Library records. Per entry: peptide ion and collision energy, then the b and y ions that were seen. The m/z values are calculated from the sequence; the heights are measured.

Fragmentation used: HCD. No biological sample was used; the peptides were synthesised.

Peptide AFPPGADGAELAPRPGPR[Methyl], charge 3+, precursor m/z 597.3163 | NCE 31
-----
(189.135;6.45) <y1>,
(219.113;6.45) <b2>,
(439.272;16.12) <y8(2+)>,
(440.262;3.23) <y4>,
(567.823;35.47) <y11(2+)>,
(625.336;9.68) <y12(2+)>,
(660.855;6.45) <y13(2+)>,
(689.365;35.47) <y14(2+)>,
(737.892;100.00) <y15(2+)>,
(786.418;29.04) <y16(2+)>
-----

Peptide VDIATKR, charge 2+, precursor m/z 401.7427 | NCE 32
-----
(175.119;68.02) <y1>,
(215.103;27.00) <b2>,
(238.153;5.00) <y4(2+)>,
(294.695;17.00) <y5(2+)>,
(303.214;7.00) <y2>,
(328.187;3.00) <b3>,
(352.208;11.00) <y6(2+)>,
(404.262;33.01) <y3>,
(475.299;100.00) <y4>,
(588.383;68.99) <y5>,
(703.410;83.98) <y6>
-----

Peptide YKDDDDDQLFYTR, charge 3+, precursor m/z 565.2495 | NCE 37
-----
(175.119;18.99) <y1>,
(276.167;17.00) <y2>,
(292.166;7.00) <b2>,
(293.653;3.00) <y4(2+)>,
(376.640;4.00) <b6(2+)>,
(407.193;4.00) <b3>,
(434.154;6.00) <b7(2+)>,
(439.230;56.98) <y3>,
(522.219;5.00) <b4>,
(586.298;100.00) <y4>,
(637.246;8.00) <b5>,
(699.382;31.01) <y5>,
(752.273;9.00) <b6>,
(827.441;2.00) <y6>,
(867.300;9.00) <b7>,
(995.359;8.00) <b8>
-----

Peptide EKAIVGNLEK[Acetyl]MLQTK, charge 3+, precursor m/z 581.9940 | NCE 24
-----
(147.113;10.00) <y1>,
(248.160;27.00) <y2>,
(258.145;7.00) <b2>,
(310.675;5.00) <y5(2+)>,
(329.182;3.00) <b3>,
(356.703;3.00) <b7(2+)>,
(376.219;25.00) <y3>,
(395.728;21.00) <y6(2+)>,
(413.245;7.00) <b8(2+)>,
(442.266;10.00) <b4>,
(460.250;14.00) <y7(2+)>,
(477.766;5.00) <b9(2+)>,
(489.303;37.01) <y4>,
(516.792;21.00) <y8(2+)>,
(541.334;12.00) <b5>,
(562.819;15.00) <b10(2+)>,
(573.813;3.00) <y9(2+)>,
(598.356;3.00) <b6>,
(602.324;12.00) <y10(2+)>,
(620.344;68.99) <y5>,
(628.339;9.00) <b11(2+)>,
(651.858;11.00) <y11(2+)>,
(684.881;3.00) <b12(2+)>,
(708.400;3.00) <y12(2+)>,
(712.399;37.99) <b7>,
(743.919;1.00) <y13(2+)>,
(748.911;4.00) <b13(2+)>,
(790.449;100.00) <y6>,
(799.435;3.00) <b14(2+)>,
(825.483;16.00) <b8>,
(919.492;56.98) <y7>,
(954.525;12.00) <b9>,
(1032.576;6.00) <y8>,
(1124.631;6.00) <b10>,
(1203.640;1.00) <y10>,
(1255.672;4.00) <b11>
-----

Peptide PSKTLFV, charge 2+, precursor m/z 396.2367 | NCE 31
-----
(118.086;100.00) <y1>,
(185.092;14.00) <b2>,
(265.155;31.01) <y2>,
(313.187;16.00) <b3>,
(414.235;28.00) <b4>,
(527.319;75.00) <b5>,
(607.381;10.00) <y5>,
(674.387;40.99) <b6>
-----

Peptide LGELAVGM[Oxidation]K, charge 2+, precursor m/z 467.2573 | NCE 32
-----
(147.113;13.00) <y1>,
(171.113;85.99) <b2>,
(261.141;3.00) <y5(2+)>,
(294.148;16.00) <y2>,
(300.155;93.02) <b3>,
(317.683;2.00) <y6(2+)>,
(351.170;85.01) <y3>,
(413.239;7.00) <b4>,
(450.238;52.98) <y4>,
(484.277;4.00) <b5>,
(521.275;85.01) <y5>,
(634.359;48.00) <y6>,
(763.402;28.00) <y7>,
(820.423;100.00) <y8>
-----

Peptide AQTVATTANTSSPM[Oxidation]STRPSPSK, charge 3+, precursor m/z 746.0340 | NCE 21
-----
(200.103;26.00) <b2>,
(301.151;13.00) <b3>,
(400.219;4.00) <b4>,
(471.256;3.00) <b5>,
(552.279;2.00) <y10(2+)>,
(639.311;3.00) <y12(2+)>,
(689.835;2.00) <y13(2+)>,
(746.857;8.00) <y14(2+)>,
(782.375;12.00) <y15(2+)>,
(832.899;15.00) <y16(2+)>,
(883.423;37.01) <y17(2+)>,
(909.936;5.00) <b18(2+)>,
(918.941;71.00) <y18(2+)>,
(959.479;3.00) <b10>,
(968.476;34.01) <y19(2+)>,
(1019.000;100.00) <y20(2+)>,
(1103.551;3.00) <y10>
-----